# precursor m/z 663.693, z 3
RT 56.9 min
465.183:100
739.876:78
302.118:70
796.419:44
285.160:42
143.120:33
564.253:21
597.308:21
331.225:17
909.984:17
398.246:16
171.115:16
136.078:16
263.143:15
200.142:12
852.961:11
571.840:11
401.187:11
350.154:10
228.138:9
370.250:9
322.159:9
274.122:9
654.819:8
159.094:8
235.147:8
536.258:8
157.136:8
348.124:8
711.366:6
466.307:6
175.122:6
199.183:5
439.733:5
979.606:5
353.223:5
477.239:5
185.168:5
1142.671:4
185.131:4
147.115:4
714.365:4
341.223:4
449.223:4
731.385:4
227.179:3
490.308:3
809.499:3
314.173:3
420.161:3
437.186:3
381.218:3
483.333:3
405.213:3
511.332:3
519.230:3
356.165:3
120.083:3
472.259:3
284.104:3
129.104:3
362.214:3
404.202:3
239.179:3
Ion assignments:
| m/z | ion |
|---|---|
| 175.122 | y1 +R |
| 331.225 | y2 +R |
| 731.385 | y6 |
| 439.733 | y7++ +F |
| 597.308 | y10++ +SVE |
| 654.819 | y11++ +D |
| 711.366 | y12++ +I |
| 739.876 | y13++ +G |
| 796.419 | y14++ +L |
| 852.961 | y15++ +L |
| 909.984 | y16++ +N |
| 171.115 | b2 +GI |
| 285.160 | b3 +N |
| 398.246 | b4 +L |
| 511.332 | b5 +L |
| 714.365 | y6-NH3 |
| 381.218 | b4-NH3 |
| 143.120 | a2 |
| 370.250 | a4 |
| 483.333 | a5 |
| 199.183 | int LL-CO |
| 200.142 | int IN-CO |
| 227.179 | int LL |
| 228.138 | int IN |
| 341.223 | int INL |
| 120.083 | immonium F |
Proposed sequence: GINLLGIDSVEFPSTDRR
Est. probability: 99%
Close rivals: nothing close
Chemical formula: C86H141N25O29
Calculated monoisotopic mass: 1988.0327 Da
Share of listed intensity explained: 49%
Cleavages seen: 11 of 17
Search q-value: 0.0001
Observed mass: 1988.057 Da
Stretches of unproven order: G1-I2, S9-E11, P13-D16

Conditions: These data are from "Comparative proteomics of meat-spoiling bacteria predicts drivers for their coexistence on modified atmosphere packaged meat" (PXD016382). Digest: trypsin. How were the spectra acquired? On Q Exactive HF-X, using HCD.